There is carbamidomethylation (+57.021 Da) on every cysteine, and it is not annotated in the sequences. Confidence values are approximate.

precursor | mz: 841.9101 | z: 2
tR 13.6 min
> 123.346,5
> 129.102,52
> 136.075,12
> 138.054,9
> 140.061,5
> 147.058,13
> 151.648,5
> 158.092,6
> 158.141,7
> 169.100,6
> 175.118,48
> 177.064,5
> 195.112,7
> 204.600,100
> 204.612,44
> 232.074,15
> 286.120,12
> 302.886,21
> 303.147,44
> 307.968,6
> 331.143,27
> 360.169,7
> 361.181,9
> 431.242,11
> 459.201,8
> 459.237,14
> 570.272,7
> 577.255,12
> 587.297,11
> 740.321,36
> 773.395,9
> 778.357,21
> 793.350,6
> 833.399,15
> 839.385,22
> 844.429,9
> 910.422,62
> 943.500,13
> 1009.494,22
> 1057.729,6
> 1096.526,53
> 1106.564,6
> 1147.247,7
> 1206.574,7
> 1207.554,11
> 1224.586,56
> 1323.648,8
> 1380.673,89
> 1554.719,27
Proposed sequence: not identified

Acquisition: Material from Mus musculus was analysed. Recorded for this sample: genotype: wild type; treatment: anti-MCCA antibody pull-down. Protease used: trypsin. For these measurements the instrument was Q Exactive and fragmentation was done by HCD.